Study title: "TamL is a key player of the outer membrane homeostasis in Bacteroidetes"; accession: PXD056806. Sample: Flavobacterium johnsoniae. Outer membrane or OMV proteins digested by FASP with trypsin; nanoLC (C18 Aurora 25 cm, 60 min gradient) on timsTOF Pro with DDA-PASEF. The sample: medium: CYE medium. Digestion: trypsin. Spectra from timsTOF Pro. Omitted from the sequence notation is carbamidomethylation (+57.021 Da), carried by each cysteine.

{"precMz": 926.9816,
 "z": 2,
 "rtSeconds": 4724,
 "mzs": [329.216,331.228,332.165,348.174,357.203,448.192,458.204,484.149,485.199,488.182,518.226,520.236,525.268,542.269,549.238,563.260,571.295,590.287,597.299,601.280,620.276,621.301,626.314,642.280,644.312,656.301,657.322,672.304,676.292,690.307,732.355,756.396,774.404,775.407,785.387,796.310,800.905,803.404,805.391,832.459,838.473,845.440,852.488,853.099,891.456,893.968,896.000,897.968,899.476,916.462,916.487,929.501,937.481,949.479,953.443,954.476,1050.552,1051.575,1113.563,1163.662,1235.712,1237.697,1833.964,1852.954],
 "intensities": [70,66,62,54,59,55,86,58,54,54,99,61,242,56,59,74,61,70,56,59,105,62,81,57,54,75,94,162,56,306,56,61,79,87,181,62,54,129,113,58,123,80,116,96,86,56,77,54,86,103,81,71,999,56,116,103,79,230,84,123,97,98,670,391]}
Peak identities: y5 525.268; y9 937.481; y10 +I 1050.552; y11 +I 1163.662; y17^2 891.456; b7 690.307; b8 +I 803.404; b9 +I 916.487; b7-CH4SO 626.314; b7-H2O 672.304; b8-H2O 785.387; b9-CH4SO 852.488; a8 775.407; parent 1852.954; int(M(+15.99)AI) 332.165
Sequence: AATIDM(+15.99)AIIPMLAGSSFK, 0.90
Molecular formula: C82H137N19O25S2 | Precursor error: +0.6 ppm | Explained intensity: 42% | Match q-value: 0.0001 | Neutral mass: 1851.949 Da